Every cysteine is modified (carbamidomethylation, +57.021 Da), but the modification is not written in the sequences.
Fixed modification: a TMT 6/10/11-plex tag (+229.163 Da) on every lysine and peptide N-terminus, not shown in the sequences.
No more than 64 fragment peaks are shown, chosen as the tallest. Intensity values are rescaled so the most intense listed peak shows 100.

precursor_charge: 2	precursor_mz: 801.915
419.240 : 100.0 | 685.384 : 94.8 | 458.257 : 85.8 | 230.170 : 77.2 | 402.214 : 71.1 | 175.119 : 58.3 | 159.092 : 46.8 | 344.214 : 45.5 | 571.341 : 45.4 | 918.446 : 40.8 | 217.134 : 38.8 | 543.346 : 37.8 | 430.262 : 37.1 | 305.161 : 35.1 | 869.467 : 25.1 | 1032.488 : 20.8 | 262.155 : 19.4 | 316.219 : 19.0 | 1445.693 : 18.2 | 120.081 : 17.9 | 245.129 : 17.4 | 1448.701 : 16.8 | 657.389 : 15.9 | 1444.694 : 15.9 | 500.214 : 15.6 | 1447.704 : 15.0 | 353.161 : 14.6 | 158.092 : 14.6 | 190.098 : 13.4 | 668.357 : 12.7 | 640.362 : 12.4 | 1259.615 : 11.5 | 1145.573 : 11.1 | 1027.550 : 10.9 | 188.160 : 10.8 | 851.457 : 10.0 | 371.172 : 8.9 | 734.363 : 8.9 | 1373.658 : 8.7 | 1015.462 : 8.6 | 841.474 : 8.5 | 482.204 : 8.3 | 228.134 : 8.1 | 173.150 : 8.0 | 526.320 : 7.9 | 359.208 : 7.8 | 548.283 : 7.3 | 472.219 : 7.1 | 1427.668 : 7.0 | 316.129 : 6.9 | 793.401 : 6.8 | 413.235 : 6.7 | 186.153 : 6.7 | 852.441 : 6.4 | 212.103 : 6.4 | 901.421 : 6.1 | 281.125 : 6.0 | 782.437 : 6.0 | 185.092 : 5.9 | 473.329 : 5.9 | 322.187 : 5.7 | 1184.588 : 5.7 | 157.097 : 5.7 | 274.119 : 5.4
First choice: NNLNPSWEPFR, 0.99
Molecular formula: C70[13C]4H108N19[15N]O20
Bond coverage: 10 of 10
Protein's organism: Rattus norvegicus
Measured neutral mass: 1601.815 Da
Order not shown by the fragments: none
Peaks accounted for: 419.240 y3, 685.384 b4, 458.257 b2, 230.170 intact tag, 402.214 y3-NH3, 175.119 y1, 159.092 immonium W, 344.214 b1, 571.341 b3, 918.446 y7, 217.134 internal-PF-CO, 543.346 a3, 430.262 a2, 305.161 y2-NH3, 869.467 b6, 1032.488 y8, 316.219 a1, 120.081 immonium F, 245.129 internal-PF, 657.389 a4, 500.214 internal-PSWE, 353.161 internal-PSW-H2O, 158.092 y1-NH3, 668.357 b4-NH3, 1259.615 y10, 1145.573 y9, 851.457 b6-H2O, 371.172 internal-PSW, 734.363 y5, 1015.462 y8-NH3, 841.474 a6, 228.134 internal-NL, 548.283 y4, 316.129 internal-WE, 793.401 precursor-NH3^2, 852.441 b6-NH3, 212.103 internal-NP, 901.421 y7-NH3, 782.437 b5, 185.092 internal-PS, 322.187 y2, 1184.588 b8, 157.097 internal-PS-CO, 274.119 internal-SW

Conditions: Organism(s): Rattus norvegicus. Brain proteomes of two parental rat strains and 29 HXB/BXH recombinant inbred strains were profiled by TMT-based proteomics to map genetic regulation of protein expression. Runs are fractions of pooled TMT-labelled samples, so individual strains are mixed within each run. Sample details: material: whole brain. Protease: trypsin. Fragmentation: HCD; instrument: Orbitrap Fusion.